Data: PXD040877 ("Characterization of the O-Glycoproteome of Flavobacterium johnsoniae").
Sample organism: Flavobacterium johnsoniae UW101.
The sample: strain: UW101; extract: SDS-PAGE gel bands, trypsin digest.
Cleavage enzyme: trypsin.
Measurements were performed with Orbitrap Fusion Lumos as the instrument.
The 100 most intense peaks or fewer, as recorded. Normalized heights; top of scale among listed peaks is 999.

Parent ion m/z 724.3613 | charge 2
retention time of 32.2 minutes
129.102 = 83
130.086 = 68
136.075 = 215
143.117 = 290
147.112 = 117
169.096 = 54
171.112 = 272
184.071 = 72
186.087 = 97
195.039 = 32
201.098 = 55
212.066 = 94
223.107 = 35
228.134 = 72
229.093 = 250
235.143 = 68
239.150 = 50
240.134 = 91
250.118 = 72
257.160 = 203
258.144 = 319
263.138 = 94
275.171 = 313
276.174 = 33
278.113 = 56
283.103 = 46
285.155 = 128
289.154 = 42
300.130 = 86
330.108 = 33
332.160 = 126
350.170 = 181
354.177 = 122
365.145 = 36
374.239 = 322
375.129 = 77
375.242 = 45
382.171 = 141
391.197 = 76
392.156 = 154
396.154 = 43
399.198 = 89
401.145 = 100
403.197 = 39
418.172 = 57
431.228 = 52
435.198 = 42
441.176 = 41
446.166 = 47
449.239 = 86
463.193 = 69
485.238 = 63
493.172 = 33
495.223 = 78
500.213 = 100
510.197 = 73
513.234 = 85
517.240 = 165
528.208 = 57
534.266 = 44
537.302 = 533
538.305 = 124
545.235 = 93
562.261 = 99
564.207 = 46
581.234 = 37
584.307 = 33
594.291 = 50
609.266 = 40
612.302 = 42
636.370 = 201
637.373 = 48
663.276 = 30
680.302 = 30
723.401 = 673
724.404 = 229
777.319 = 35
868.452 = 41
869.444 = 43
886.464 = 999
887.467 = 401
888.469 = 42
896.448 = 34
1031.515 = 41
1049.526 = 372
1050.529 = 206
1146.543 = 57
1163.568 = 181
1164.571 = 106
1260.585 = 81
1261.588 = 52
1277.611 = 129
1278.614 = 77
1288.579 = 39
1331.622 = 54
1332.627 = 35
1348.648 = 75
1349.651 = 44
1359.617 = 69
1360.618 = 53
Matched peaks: 129.102 is y1-18, 130.086 is y1-17, 136.075 is immonium Y, 143.117 is a2, 147.112 is y1, 171.112 is b2, 186.087 is int AN, 201.098 is int NN-28, 228.134 is int VQ, 229.093 is int NN, 235.143 is int VY-28, 250.118 is int NY-28, 257.160 is a3, 258.144 is y2-17, 263.138 is int VY, 275.171 is y2, 276.174 is y2+i, 278.113 is int NY, 285.155 is b3, 300.130 is int ANN, 332.160 is int YSV-18, 350.170 is int YSV, 374.239 is y3, 375.242 is y3+i, 382.171 is b4-17, 391.197 is int YVQ, 392.156 is int NNY, 399.198 is b4, 441.176 is int NYY, 449.239 is int SVYV, 463.193 is int ANNY, 513.234 is int YYSV, 528.208 is int NYYS, 534.266 is a5, 537.302 is y4, 538.305 is y4+i, 545.235 is b5-17, 562.261 is b5, 636.370 is y5, 637.373 is y5+i, 868.452 is y7-18, 869.444 is y7-17, 886.464 is y7, 887.467 is y7+i, 888.469 is y7+2i, 1031.515 is y8-18, 1049.526 is y8, 1050.529 is y8+i, 1146.543 is y9-17, 1163.568 is y9, 1164.571 is y9+i, 1260.585 is y10-17, 1261.588 is y10-17+i, 1277.611 is y10, 1278.614 is y10+i, 1331.622 is y11-17, 1332.627 is y11-17+i, 1348.648 is y11, 1349.651 is y11+i
Possible sequences:
1. VANNYYSVYVQK, probability 99%
Modified residues: none
Calculated monoisotopic mass: 1446.7143 Da
Intensity explained: 73%
Backbone bonds with an ion: 10 of 11
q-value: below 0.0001
Source protein: Outer membrane efflux protein (Fjoh_1266, A5FKH5)
Location: 147-158
Organism: Flavobacterium johnsoniae
Observed mass: 1446.708 Da